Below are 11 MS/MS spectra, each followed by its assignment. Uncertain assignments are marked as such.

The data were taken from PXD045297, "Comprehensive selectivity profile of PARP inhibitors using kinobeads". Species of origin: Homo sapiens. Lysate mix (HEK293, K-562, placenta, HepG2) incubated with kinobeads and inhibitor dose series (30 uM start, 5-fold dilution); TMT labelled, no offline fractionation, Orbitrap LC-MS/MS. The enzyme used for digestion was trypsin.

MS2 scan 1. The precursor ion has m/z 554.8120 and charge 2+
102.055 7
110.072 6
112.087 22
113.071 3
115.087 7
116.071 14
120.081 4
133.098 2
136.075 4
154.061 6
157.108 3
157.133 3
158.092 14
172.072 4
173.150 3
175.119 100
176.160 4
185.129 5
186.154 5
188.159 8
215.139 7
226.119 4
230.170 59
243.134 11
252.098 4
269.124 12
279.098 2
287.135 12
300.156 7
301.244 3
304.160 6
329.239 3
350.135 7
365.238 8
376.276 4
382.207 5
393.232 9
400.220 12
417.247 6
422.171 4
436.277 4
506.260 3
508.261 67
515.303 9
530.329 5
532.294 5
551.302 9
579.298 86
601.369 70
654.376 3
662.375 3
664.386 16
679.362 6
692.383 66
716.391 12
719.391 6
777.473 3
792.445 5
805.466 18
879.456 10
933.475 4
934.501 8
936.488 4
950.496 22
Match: [+229.1629]-YDAILER
Probability correct: 99%
Peak assignments:
102.055 imm E
112.087 imm R-NH3
136.075 imm Y
157.108 y1-H2O
157.133 int(AI-CO)
158.092 y1-NH3
175.119 y1
185.129 int(AI)
215.139 int(LE-CO)
230.170 intact tag
243.134 int(LE)
287.135 y2-NH3
300.156 int(DAI)
304.160 y2
365.238 a1
393.232 b1
400.220 y3-NH3
417.247 y3
508.261 b2
530.329 y4
551.302 a3
579.298 b3
601.369 y5
664.386 a4
692.383 b4
716.391 y6
777.473 a5
805.466 b5
934.501 b6

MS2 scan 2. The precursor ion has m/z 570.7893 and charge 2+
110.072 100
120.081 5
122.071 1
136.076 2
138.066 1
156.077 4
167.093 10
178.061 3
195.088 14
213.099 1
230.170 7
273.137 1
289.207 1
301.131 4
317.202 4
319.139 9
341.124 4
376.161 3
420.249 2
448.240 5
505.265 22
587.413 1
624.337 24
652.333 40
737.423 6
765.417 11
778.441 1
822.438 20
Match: [+229.1629]-SMGFIGHY
Probability correct: 99%
Peak assignments:
110.072 imm H
120.081 imm F
136.076 imm Y
167.093 int(GH-CO)
195.088 int(GH)
230.170 intact tag
289.207 a1
301.131 y2-H2O
317.202 b1
319.139 y2
376.161 y3
420.249 a2
448.240 b2
505.265 b3
624.337 a4
652.333 b4
737.423 a5
765.417 b5
822.438 b6

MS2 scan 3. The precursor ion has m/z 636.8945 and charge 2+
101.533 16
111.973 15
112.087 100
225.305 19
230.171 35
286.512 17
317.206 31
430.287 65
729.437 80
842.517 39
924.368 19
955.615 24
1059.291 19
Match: unidentified

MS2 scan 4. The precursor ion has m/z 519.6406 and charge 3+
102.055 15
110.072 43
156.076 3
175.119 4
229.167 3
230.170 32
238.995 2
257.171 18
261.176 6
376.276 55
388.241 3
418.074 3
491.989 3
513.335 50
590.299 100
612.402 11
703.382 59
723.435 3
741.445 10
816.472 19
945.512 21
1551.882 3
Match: [+229.1629]-SASDLLEVHK[+229.1629]
Probability correct: 99%
Peak assignments:
102.055 imm E
110.072 imm H
230.170 intact tag
257.171 y2^2+
376.276 y1
388.241 b2
513.335 y2
590.299 b4
612.402 y3
703.382 b5
723.435 y4-H2O
741.445 y4
816.472 b6
945.512 b7

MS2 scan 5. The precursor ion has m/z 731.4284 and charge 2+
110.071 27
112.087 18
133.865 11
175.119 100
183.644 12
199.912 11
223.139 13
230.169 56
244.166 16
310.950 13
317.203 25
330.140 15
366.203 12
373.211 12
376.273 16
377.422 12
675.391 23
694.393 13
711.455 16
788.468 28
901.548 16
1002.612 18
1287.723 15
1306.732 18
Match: [+229.1629]-SLTSGLLTIGDR
Probability correct: 99%
Peak assignments:
112.087 imm R-NH3
175.119 y1
230.169 intact tag
317.203 b1
330.140 y3-NH3
675.391 b5
788.468 b6
901.548 b7
1002.612 b8
1287.723 b11

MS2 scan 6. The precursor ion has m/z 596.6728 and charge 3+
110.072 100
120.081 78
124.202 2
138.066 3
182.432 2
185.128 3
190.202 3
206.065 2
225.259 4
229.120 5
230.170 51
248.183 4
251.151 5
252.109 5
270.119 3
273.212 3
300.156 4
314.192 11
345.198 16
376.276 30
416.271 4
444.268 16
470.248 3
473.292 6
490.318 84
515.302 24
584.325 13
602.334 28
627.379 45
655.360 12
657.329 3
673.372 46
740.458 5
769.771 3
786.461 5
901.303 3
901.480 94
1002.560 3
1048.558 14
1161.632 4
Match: [+229.1629]-DVASALDFLHNK[+229.1629]
Probability correct: 99%
Peak assignments:
110.072 imm H
120.081 imm F
185.128 int(AL)
229.120 int(LD)
230.170 intact tag
251.151 int(LH)
252.109 int(HN)
300.156 int(ALD)
314.192 y3^2+
345.198 b1
376.276 y1
416.271 a2
444.268 b2
473.292 y2-NH3
490.318 y2
515.302 b3
584.325 b4-H2O
602.334 b4
627.379 y3
655.360 b5-H2O
673.372 b5
740.458 y4
786.461 b6
901.480 b7
1002.560 y6
1048.558 b8
1161.632 b9

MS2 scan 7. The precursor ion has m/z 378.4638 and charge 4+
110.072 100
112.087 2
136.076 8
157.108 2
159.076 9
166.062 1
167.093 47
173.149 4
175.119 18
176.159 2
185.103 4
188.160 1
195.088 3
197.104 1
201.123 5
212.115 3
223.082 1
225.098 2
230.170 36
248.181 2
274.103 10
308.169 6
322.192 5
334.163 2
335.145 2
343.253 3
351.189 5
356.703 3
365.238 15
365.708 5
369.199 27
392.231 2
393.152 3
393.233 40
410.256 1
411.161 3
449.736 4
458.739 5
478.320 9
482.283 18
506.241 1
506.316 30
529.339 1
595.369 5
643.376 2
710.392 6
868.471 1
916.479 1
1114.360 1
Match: [+229.1629]-YIHSADIIH[+57.0215]R
Probability correct: 90%
Peak assignments:
110.072 imm H
112.087 imm R-NH3
136.076 imm Y
157.108 y1-H2O
159.076 int(SA)
175.119 y1
185.103 y2^2+
197.104 int(HS-CO)
225.098 int(HS)
230.170 intact tag
274.103 int(SAD)
308.169 int(IH[+57.0215])
322.192 b3^2+
351.189 y2-H2O
356.703 b4-H2O^2+
365.238 a1
365.708 b4^2+
369.199 y2
393.233 b1
411.161 int(HSAD)
449.736 b6-H2O^2+
458.739 b6^2+
478.320 a2
482.283 y3
506.316 b2
595.369 y4
643.376 b3
710.392 y5
868.471 y7
916.479 b6

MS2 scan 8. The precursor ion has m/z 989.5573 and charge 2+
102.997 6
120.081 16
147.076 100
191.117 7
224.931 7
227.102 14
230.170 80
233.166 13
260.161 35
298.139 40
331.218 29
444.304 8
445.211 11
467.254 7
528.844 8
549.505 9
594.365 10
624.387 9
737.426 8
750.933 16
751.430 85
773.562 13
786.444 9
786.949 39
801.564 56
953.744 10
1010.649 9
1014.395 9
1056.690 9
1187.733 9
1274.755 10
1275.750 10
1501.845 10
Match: [+229.1629]-TLK[+229.1629]PGTMSPEAFLQ
Probability correct: 99%
Peak assignments:
120.081 imm F
147.076 y1
227.102 int(PE)
230.170 intact tag
260.161 y2
298.139 int(PEA)
331.218 b1
444.304 b2
445.211 int(PEAF)
594.365 b7^2+
750.933 b10^2+
773.562 a3
786.444 b11^2+
801.564 b3
1056.690 b6
1187.733 b7
1274.755 b8
1275.750 b8 13C

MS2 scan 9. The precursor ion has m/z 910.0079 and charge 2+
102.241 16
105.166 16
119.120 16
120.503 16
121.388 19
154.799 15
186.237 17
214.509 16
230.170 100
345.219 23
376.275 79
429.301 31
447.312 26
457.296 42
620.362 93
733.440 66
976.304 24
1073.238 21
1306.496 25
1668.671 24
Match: [+229.1629]-GGLYIVTEYM[+15.9949]AK[+229.1629]
Probability correct: 90%
Peak assignments:
230.170 intact tag
376.275 y1
429.301 a3
447.312 y2
457.296 b3
620.362 b4
733.440 b5

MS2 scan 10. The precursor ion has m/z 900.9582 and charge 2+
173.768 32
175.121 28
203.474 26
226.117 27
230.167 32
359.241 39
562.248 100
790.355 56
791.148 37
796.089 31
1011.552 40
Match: [+229.1629]-GC[+57.0215]DVEPQALNEAIR
Probability correct: 90%
Peak assignments:
175.121 y1
226.117 int(PQ)
230.167 intact tag
359.241 y3
562.248 b3
790.355 b5
1011.552 y9

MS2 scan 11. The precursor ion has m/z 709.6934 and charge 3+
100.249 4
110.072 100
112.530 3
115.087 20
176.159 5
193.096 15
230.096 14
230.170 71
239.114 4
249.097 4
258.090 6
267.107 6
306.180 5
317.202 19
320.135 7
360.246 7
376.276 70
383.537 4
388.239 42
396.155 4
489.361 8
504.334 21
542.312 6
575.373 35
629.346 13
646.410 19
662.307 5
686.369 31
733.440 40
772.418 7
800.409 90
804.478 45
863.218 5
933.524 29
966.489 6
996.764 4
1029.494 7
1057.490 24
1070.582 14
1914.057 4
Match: [+229.1629]-SAPGSGNPC[+57.0215]HEASAAQK[+229.1629]
Probability correct: 99%
Peak assignments:
110.072 imm H
230.096 int(PC[+57.0215]-CO)
230.170 intact tag
239.114 int(HE-CO)
249.097 int(HE-H2O)
258.090 int(PC[+57.0215])
267.107 int(HE)
317.202 b1
360.246 a2
376.276 y1
388.239 b2
504.334 y2
542.312 b4
575.373 y3
629.346 b5
646.410 y4
662.307 b11^2+
686.369 b6
733.440 y5
772.418 a7
800.409 b7
804.478 y6
933.524 y7
1029.494 a9
1057.490 b9
1070.582 y8